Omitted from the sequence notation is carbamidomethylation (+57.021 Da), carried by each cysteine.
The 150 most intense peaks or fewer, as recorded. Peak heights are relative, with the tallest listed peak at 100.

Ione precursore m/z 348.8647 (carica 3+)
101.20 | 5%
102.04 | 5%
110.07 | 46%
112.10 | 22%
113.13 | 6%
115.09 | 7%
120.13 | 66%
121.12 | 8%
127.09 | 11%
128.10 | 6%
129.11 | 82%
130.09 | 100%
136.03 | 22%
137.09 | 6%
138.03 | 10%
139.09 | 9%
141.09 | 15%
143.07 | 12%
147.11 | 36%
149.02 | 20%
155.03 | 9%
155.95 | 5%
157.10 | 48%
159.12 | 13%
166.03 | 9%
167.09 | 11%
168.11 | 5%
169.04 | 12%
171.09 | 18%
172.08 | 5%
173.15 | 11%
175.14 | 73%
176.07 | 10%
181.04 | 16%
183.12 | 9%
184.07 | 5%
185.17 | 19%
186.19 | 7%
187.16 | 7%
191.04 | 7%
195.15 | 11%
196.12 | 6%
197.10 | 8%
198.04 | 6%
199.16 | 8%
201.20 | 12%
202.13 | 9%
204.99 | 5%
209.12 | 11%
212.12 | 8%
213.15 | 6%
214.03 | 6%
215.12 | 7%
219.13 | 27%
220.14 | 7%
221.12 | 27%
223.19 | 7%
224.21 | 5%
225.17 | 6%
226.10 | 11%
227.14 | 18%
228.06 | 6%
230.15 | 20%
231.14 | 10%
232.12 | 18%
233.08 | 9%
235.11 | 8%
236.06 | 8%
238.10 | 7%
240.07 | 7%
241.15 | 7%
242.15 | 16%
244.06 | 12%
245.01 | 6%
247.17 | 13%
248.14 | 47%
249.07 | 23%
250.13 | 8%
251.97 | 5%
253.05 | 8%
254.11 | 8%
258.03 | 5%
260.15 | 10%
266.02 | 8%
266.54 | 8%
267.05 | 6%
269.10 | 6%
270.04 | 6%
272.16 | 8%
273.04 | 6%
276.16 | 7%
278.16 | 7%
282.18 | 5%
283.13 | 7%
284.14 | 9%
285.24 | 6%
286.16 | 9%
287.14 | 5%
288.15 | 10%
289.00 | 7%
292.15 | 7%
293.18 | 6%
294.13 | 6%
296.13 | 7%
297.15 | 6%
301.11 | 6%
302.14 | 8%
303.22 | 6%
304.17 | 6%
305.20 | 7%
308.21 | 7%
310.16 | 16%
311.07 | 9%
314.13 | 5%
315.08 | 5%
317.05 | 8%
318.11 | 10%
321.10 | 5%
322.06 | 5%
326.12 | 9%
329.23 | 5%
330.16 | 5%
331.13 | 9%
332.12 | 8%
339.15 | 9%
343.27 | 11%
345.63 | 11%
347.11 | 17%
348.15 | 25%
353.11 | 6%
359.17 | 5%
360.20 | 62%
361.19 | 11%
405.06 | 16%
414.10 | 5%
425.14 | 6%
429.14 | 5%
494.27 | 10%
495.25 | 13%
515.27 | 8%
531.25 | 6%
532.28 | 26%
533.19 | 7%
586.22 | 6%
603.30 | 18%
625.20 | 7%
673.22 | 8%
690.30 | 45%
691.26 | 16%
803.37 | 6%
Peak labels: y1 (175.14); y2 (232.12); y3 (360.20); y5 (532.28); y6 (603.30); y6++ (302.14); y7 (690.30); y7++ (345.63); y8 (803.37); b2 (171.09); b3 (242.15); y1-H2O (157.10); b6-H2O++ (248.14); a2 (143.07); y3 13C (361.19); y5 13C (533.19); y7 13C (691.26)
Candidates, best first:
- LGALSAGDKGR	99%
Error: -0.1 ppm
Intensity explained: 23%
Cleavages seen: 8 of 10
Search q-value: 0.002
Source protein: Farnesyl diphosphate synthase (ispA, P22939)
Location: 192-202
Species: Escherichia coli

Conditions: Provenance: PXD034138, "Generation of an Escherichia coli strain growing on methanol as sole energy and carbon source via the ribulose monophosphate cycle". Sample origin: Escherichia coli. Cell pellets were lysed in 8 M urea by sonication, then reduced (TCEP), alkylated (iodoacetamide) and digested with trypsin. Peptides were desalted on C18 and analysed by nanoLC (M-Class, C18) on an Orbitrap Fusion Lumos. Sample conditions: material: cells. The proteins underwent trypsin digestion. Acquisition instrument: Orbitrap Fusion Lumos. The fragment scans are low resolution (about ±0.5 m/z).